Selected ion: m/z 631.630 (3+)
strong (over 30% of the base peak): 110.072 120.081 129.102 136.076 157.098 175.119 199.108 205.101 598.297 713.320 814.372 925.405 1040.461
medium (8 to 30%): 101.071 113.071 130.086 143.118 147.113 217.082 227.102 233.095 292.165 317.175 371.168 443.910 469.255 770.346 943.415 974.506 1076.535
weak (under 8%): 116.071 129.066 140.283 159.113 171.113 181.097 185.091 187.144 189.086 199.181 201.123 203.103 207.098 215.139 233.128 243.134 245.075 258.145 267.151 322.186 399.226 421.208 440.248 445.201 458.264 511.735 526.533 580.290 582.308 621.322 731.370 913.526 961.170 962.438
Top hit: TMYKELSPETDEFFR
Estimated confidence: very strong, 99%
PTMs: none
Formula: C85H125N19O28S
Calculated mass: 1891.8662 Da
Intensity explained: 67%
Backbone bonds with an ion: 9 of 14
Order not shown by the fragments: T1-M2, Y3-S7
What each peak is: 120.081 is imm F, 136.076 is imm Y, 157.098 is SP-CO internal, 175.119 is y1, 185.091 is SP internal, 189.086 is TD-CO internal, 199.108 is PE-CO internal, 201.123 is LS internal, 205.101 is a2, 215.139 is EL-CO internal, 217.082 is TD internal, 227.102 is PE internal, 233.095 is b2, 243.134 is EL internal, 245.075 is DE internal, 258.145 is KE internal, 292.165 is YK internal, 322.186 is y2, 421.208 is YKE internal, 469.255 is y3, 511.735 is y8-H2O^2, 580.290 is y4-H2O, 598.297 is y4, 713.320 is y5, 814.372 is y6, 925.405 is y7-H2O, 943.415 is y7, 1040.461 is y8

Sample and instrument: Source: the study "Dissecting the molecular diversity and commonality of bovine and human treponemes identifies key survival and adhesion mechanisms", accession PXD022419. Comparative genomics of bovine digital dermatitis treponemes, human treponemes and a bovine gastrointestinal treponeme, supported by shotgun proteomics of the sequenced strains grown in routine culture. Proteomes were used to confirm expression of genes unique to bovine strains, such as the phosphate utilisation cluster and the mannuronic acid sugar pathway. Recorded for this sample: material: cell pellet. The proteins underwent trypsin digestion. MS used: Q Exactive.